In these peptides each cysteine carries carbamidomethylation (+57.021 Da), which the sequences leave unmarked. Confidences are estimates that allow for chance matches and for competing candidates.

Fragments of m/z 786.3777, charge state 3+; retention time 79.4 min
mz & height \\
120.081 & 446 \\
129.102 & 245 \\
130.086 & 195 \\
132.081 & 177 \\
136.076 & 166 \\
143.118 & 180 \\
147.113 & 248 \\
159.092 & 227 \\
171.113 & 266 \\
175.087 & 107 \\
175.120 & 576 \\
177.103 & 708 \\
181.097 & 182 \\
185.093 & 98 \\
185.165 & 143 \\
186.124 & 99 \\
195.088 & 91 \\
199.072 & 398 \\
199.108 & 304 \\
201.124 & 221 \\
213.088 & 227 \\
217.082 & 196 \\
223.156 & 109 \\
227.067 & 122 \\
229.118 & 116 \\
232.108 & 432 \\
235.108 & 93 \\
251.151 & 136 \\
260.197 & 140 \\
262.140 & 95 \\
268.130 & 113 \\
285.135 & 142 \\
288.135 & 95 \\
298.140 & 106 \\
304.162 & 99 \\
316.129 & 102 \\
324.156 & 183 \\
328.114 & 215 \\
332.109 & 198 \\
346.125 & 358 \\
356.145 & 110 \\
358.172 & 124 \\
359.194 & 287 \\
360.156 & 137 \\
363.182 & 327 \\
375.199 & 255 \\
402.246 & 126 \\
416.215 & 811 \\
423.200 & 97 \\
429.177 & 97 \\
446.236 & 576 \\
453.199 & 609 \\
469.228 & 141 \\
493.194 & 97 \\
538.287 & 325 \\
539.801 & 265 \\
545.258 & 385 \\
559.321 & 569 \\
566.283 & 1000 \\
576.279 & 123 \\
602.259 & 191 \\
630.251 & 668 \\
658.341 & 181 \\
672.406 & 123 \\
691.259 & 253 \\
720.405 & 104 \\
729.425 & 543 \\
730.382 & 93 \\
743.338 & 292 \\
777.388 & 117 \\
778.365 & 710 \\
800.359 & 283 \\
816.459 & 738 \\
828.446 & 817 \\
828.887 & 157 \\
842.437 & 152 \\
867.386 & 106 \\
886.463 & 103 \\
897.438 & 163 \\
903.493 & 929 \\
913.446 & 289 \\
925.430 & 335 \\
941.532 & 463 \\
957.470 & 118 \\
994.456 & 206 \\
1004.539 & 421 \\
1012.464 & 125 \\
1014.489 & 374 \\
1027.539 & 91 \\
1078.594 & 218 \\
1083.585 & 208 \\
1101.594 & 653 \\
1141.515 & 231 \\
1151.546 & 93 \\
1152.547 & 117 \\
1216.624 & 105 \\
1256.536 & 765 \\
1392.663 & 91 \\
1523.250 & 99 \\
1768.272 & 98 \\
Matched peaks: 120.081 (immonium F) | 143.118 (int. GL-CO) | 171.113 (int. GL) | 175.120 (y(1)) | 177.103 (b(2)-H2O) | 181.097 (int. PT-H2O) | 185.093 (int. PD-CO) | 199.072 (int. SE-H2O) | 199.108 (int. PT) | 213.088 (int. PD) | 217.082 (int. SE) | 235.108 (int. FS) | 304.162 (y(2)) | 324.156 (b(3)) | 332.109 (int. SED) | 356.145 (int. PEE) | 358.172 (y(3)-NH3) | 360.156 (int. PDF) | 375.199 (y(3)) | 446.236 (y(4)) | 453.199 (b(4)) | 469.228 (int. PEEL) | 538.287 (a(5)) | 559.321 (y(5)) | 566.283 (b(5)) | 672.406 (y(6)) | 691.259 (int. PDFSED) | 729.425 (y(7)) | 778.365 (b(7)) | 816.459 (y(8)) | 886.463 (y(9)-NH3) | 897.438 (a(8)) | 903.493 (y(9)) | 925.430 (b(8)) | 994.456 (b(9)-H2O) | 1004.539 (y(10)) | 1012.464 (b(9)) | 1083.585 (y(11)-H2O) | 1101.594 (y(11)) | 1141.515 (b(10)) | 1216.624 (y(12)) | 1256.536 (b(11))
Top candidate: PPEELPDFSEDPTSSGLLAAER
Confidence in the match: 99%
Chemical formula: C102H157N25O39
Precursor mass error: +1.8 ppm
Bonds covered: 18 of 21
Organism: Homo sapiens
Order taken from the database: P1-E3, P6-D7

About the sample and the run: The sample is from Homo sapiens. Conditions of this sample: clinical group: histologically normal; time: fetal; material: brain; extract: basic reversed-phase peptide fractionation; method: basic reversed-phase fractionation, LTQ Orbitrap Elite; fraction: 07. Fragmentation: HCD.